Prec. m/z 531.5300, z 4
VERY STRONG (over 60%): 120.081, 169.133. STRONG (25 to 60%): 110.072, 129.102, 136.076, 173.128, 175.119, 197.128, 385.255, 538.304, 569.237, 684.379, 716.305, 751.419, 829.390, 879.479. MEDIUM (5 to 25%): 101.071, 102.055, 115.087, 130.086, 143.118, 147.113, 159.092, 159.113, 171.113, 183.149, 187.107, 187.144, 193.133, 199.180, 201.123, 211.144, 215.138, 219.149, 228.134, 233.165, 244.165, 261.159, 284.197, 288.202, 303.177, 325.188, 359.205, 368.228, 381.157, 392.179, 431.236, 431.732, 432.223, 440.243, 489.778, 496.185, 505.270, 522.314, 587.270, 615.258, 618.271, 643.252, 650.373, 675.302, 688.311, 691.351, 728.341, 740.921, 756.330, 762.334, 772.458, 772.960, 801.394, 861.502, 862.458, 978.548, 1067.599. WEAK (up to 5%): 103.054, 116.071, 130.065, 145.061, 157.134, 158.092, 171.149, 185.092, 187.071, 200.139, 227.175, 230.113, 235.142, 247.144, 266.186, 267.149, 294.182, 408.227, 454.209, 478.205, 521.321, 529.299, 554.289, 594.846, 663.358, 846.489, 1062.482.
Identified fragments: y1 +R (175.119); y2 +I (288.202); y3 +P (385.255); y3^2+ (193.133); y4 +H (522.314); y5 +Q (650.373); y6 +T (751.419); y7 +Q (879.479); y7^2+ (440.243); y8 +V (978.548); y8^2+ (489.778); y9^2+ +P (538.304); y9^3+ (359.205); y10^2+ +I (594.846); y14^2+ (862.458); y1-NH3 (158.092); y3-NH3 (368.228); y7-H2O^2+ (431.236); y7-NH3^2+ (431.732); y9-H2O^2+ (529.299); internal PVQ (325.188); internal PVQTQ (554.289); internal PVQTQH (691.351); Q immonium (101.071); H immonium (110.072); F immonium (120.081)
Possible identities:
* [+42.0106]-M[+15.9949]IPC[+57.0215]DFLIPVQTQHPIR, 90%
Modified residues: acetylation on the N-terminus, oxidation on M1 and carbamidomethylation on C4 | Formula: C95H151N25O26S2 | Monoisotopic mass: 2122.0704 Da | Mass error: +9.7 ppm | Explained intensity: 37% | Bond coverage: 11 of 16 | From protein: Glucose-6-phosphate isomerase (GPI, P06744) | Protein positions: 401-417 | Organism: Homo sapiens

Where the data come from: The analysed material came from Homo sapiens. The study maps proteome changes in primary human peripheral blood mononuclear cells after inflammatory stimulation and after additional treatment with the anti-inflammatory drug dexamethasone. This dataset holds only the cytoplasmic protein fractions of stimulated, dexamethasone-treated cells from three donors, each measured in several runs. The sample: material: peripheral blood mononuclear cells; treatment: inflammatory stimulation plus dexamethasone; extract: cytoplasmic proteins. Peptides were produced with trypsin as the protease. Fragmentation used: HCD.